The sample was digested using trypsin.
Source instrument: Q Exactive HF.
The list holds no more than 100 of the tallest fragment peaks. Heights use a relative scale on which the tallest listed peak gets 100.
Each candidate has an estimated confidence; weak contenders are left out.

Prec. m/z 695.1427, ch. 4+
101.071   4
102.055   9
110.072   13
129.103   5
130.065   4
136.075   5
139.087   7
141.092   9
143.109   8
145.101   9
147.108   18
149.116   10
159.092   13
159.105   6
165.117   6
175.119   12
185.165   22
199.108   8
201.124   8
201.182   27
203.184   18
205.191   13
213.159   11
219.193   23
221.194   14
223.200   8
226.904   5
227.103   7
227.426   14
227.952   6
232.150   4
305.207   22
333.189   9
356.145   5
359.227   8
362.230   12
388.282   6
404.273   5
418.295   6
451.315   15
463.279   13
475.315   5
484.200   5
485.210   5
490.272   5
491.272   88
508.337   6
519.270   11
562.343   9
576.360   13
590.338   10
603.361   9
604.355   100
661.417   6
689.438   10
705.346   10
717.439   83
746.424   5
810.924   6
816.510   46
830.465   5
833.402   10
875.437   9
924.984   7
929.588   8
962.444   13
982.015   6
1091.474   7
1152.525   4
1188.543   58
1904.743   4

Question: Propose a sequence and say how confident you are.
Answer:
- [iTRAQ8plex]-GEILVIVEK[iTRAQ8plex]PEEQWWSAR	near certain, 99%

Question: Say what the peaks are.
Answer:
| m/z | ion |
|---|---|
| 175.12 | y1 |
| 333.19 | y3 |
| 519.27 | y4 |
| 705.35 | y5 |
| 833.40 | y6 |
| 962.44 | y7 |
| 1091.47 | y8 |
| 1188.54 | y9 |
| 810.92 | y10 2+ |
| 875.44 | y11 2+ |
| 924.98 | y12 2+ |
| 362.23 | b1 |
| 491.27 | b2 |
| 604.36 | b3 |
| 717.44 | b4 |
| 816.51 | b5 |
| 929.59 | b6 |
| 463.28 | a2 |
| 576.36 | a3 |
| 185.17 | int(LV-CO) |
| 199.11 | int(PE-CO) |
| 213.16 | int(LV) |
| 227.10 | int(PE) |
| 356.15 | int(PEE) |
| 484.20 | int(PEEQ) |
| 661.42 | int(VEK[iTRAQ8plex]) |
| 101.07 | Imm-Q |
| 102.06 | Imm-E |
| 159.09 | Imm-W |

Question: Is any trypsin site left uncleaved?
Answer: Missed cleavages: none.

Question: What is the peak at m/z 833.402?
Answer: You are looking at y6 at m/z 833.402, which corresponds to the last 6 residues (QWWSAR), charge 1+.

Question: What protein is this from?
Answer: Crk-like protein (CRKL, A0A452DSI4), residues 147 to 164; it is shared, with other genes numbering 1.

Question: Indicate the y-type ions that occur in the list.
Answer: y1, y3, y4, y5, y6, y7, y8, y9, y10, y11 and y12.